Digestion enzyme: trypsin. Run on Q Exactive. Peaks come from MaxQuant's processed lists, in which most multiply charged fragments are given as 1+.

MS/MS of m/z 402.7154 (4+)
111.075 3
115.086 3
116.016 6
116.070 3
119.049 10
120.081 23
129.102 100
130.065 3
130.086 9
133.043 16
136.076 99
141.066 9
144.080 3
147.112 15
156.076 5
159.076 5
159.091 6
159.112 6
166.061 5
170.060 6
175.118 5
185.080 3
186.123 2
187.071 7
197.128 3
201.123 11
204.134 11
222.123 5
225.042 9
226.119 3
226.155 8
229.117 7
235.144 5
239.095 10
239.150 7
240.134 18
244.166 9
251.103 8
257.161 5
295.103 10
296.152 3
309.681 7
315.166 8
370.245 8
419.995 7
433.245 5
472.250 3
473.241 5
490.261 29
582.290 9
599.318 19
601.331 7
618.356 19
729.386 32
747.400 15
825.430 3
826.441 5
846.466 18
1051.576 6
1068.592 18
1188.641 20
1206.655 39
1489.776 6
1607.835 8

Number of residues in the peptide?
14 residues.

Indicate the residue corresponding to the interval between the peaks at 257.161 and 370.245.
The residue matching the gap of 113.084 is leucine or isoleucine (L/I), residue mass 113.084.

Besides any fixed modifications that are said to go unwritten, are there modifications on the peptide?
No, none to report.

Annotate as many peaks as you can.
b2-H2O^2 at 120.081 | y1-H2O at 129.102 | y1-NH3 at 130.086 | Imm-Y at 136.076 | internal-GT-H2O at 141.066 | y1 at 147.112 | internal-GT at 159.076 | y2-H2O at 186.123 | internal-VE-CO at 201.123 | y2 at 204.134 | internal-VE at 229.117 | b2-H2O at 239.150 | b2-NH3 at 240.134 | b2 at 257.161 | y6^2 at 309.681 | y3-NH3 at 315.166 | b3 at 370.245 | y4 at 433.245 | y5-H2O at 472.250 | y5 at 490.261 | b5-NH3 at 582.290 | b5 at 599.318 | y6-NH3 at 601.331 | y6 at 618.356 | y7-H2O at 729.386 | y7 at 747.400 | y8 at 846.466 | precursor at 1607.835

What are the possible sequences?
KQINDYVEKGTQGK (0.99)

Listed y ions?
y1, y2, y4, y5, y6, y7 and y8.

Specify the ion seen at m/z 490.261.
That peak, m/z 490.261, is y5: the last 5 residues (GTQGK), charge 1+.